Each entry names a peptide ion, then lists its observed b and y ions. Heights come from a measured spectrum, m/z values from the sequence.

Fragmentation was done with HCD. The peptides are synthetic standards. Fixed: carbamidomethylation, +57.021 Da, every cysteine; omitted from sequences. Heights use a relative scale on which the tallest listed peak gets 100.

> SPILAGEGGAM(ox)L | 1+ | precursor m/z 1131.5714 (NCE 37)
185.092; 38% (b2) / 279.137; 39% (y2) / 298.176; 100% (b3) / 350.174; 7% (y3) / 411.260; 36% (b4)
464.217; 6% (y5) / 482.297; 15% (b5) / 539.319; 8% (b6) / 593.260; 1% (y6) / 668.361; 4% (b7)
721.319; 2% (y8) / 725.383; 1% (b8) / 782.404; 3% (b9) / 853.441; 2% (b10)

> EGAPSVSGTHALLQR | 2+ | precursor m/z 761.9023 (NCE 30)
175.119; 8% (y1) / 187.071; 7% (b2) / 258.108; 5% (b3) / 303.178; 5% (y2) / 355.161; 5% (b4)
416.262; 8% (y3) / 491.775; 6% (y9++) / 529.346; 6% (y4) / 541.309; 6% (y10++) / 584.825; 2% (y11++)
600.383; 10% (y5) / 633.352; 100% (y12++) / 668.870; 8% (y13++) / 697.381; 5% (y14++) / 737.442; 11% (y6)
838.489; 3% (y7) / 895.511; 19% (y8) / 923.422; 2% (b10) / 982.543; 46% (y9) / 1081.611; 8% (y10)
1168.643; 9% (y11) / 1265.696; 12% (y12)

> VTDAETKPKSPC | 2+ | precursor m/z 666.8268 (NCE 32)
179.048; 11% (y1) / 201.123; 19% (b2) / 276.101; 100% (y2) / 316.150; 16% (b3) / 363.133; 21% (y3)
387.187; 13% (b4) / 509.255; 8% (y9++) / 516.230; 9% (b5) / 566.769; 24% (y10++) / 577.806; 8% (b11++)
588.281; 58% (y5) / 617.293; 42% (y11++) / 716.376; 22% (y6) / 817.424; 29% (y7) / 946.466; 14% (y8)
970.520; 9% (b9) / 1017.503; 11% (y9) / 1132.530; 21% (y10)

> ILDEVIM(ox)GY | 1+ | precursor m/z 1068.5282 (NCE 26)
227.175; 3% (b2) / 342.202; 10% (b3) / 386.138; 32% (y3) / 471.245; 27% (b4) / 499.222; 62% (y4)
570.313; 100% (b5) / 598.291; 12% (y5) / 683.397; 47% (b6) / 727.333; 4% (y6) / 830.433; 33% (b7)
842.360; 4% (y7) / 887.454; 13% (b8)